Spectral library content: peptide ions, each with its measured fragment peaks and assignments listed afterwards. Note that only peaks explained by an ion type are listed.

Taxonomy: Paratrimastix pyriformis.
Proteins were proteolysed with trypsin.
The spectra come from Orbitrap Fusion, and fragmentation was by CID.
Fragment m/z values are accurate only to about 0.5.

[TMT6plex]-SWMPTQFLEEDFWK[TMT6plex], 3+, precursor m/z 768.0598
(376.3,86) <y1>
(377.3,17) <y1 13C>
(503.3,7) <b2>
(554.5,23) <b7^2>
(562.4,100) <y2>
(563.4,29) <y2 13C>
(610.7,12) <b8^2>
(634.4,50) <b3>
(635.4,20) <b3 13C>
(675.6,26) <b9^2>
(709.4,16) <y3>
(710.5,7) <y3 13C>
(740.2,18) <b10^2>
(797.3,16) <b11^2>
(824.5,13) <y4>
(825.6,8) <y4 13C>
(870.8,28) <b12^2>
(953.6,7) <y5>
(954.6,5) <y5 13C>
(960.6,28) <b6>
(1082.7,6) <y6>
(1107.7,12) <b7>
(1220.8,10) <b8>
(1349.8,4) <b9>
(1350.9,3) <b9 13C>
(1593.9,3) <b11>
Confidence in the match: secure, 99%

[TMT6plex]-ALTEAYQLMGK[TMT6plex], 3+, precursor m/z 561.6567
(282.8,3) <y3^2>
(339.3,5) <y4^2>
(376.3,17) <y1>
(377.3,2) <y1 13C>
(403.3,3) <y5^2>
(414.4,2) <b2>
(433.3,100) <y2>
(434.4,13) <y2 13C>
(439.9,54) <b6^2>
(503.8,44) <b7^2>
(546.3,8) <y3-H2O>
(551.4,6) <b8-H2O^2>
(616.9,3) <b9-H2O^2>
(625.8,94) <b9^2>
(644.3,4) <b4>
(654.4,19) <b10^2>
(677.3,12) <y4>
(715.4,22) <b5>
(716.4,3) <b5 13C>
(878.5,6) <b6>
(879.5,2) <b6 13C>
(1006.7,19) <b7>
(1119.7,2) <b8>
Confidence in the match: secure, 99%

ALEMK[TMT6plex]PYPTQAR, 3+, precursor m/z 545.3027
(185.2,4) <b2>
(314.2,4) <b3>
(401.9,100) <b5^2>
(416.7,34) <y7^2>
(450.3,2) <b6^2>
(531.9,26) <b7^2>
(572.3,15) <y5>
(573.3,2) <y5 13C>
(595.3,7) <y8^2>
(661.0,7) <y9^2>
(725.4,9) <y10^2>
(802.4,16) <b5>
(832.5,80) <y7>
(833.7,13) <y7 13C>
Confidence in the match: secure, 99%